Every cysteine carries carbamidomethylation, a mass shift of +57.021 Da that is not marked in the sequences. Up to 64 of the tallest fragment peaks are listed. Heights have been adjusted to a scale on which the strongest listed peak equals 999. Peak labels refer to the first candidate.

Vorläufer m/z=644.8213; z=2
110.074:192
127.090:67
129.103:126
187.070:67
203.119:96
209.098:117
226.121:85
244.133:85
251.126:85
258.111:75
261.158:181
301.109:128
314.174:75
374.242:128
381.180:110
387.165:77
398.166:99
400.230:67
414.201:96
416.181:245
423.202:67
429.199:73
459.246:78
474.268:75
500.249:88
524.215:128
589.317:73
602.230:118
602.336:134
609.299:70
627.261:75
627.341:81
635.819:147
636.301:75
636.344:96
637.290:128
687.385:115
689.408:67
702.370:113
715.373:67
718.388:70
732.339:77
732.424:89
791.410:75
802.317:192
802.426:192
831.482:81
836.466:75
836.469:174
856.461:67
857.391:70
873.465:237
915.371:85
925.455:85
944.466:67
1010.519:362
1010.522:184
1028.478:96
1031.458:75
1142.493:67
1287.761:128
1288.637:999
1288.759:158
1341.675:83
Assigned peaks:
- 129.10: y1-H2O
- 244.13: y2-NH3
- 251.13: a2
- 261.16: y2
- 374.24: y3
- 398.17: b3-H2O
- 416.18: b3
- 429.20: internal-DEAL
- 602.23: b5
- 635.82: precursor-H2O++
- 636.30: precursor-NH3++
- 802.32: b7
- 802.43: y7
- 873.47: y8
- 1010.52: y9
- 1028.48: b9
- 1288.64: precursor
Proposed peptide: FMHADEALLNK
Match confidence: 0.99
Could also be: nothing close
Modified residues: none
Formula: C57H89N15O17S
Calculated mass: 1287.6282 Da
Bond coverage: 7 of 10
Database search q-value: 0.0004

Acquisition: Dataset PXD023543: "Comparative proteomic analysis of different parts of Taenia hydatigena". Source organism: Taenia hydatigena. Protease: trypsin. Tandem mass spectra were obtained on TripleTOF 5600.